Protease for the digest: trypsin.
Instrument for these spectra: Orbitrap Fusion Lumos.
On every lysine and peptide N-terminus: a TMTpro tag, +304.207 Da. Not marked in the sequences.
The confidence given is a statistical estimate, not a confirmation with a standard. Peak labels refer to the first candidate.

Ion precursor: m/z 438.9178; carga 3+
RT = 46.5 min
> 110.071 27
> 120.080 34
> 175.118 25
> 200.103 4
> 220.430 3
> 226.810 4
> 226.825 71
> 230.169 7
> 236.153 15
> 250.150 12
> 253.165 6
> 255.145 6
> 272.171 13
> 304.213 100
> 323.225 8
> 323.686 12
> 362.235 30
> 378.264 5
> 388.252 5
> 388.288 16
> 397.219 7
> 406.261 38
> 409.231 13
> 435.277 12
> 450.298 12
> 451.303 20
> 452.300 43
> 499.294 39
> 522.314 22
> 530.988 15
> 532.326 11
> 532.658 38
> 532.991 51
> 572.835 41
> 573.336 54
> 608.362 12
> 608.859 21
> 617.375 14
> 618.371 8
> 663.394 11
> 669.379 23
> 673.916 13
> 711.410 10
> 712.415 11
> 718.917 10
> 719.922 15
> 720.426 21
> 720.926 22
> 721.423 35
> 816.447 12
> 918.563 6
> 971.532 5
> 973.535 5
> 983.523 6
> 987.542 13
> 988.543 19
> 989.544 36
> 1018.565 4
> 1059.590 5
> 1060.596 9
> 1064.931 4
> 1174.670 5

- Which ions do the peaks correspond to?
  [(175.118, "y1"), (272.171, "y2"), (409.231, "y3"), (522.314, "y4"), (669.379, "y5"), (816.447, "y6"), (362.235, "b1"), (499.294, "b2"), (250.150, "b2^2+"), (323.686, "b3^2+"), (397.219, "b4^2+"), (255.145, "y2-NH3"), (618.371, "a3"), (110.071, "imm. H"), (120.080, "imm. F")]

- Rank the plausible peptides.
  1. GHFFLHPR (99%)

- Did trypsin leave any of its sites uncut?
  Zero.

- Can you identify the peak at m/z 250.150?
  m/z 250.150, ion b2^2+, the first 2 residues (GH), charge 2+.

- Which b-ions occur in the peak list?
  b1, b2, b3 and b4.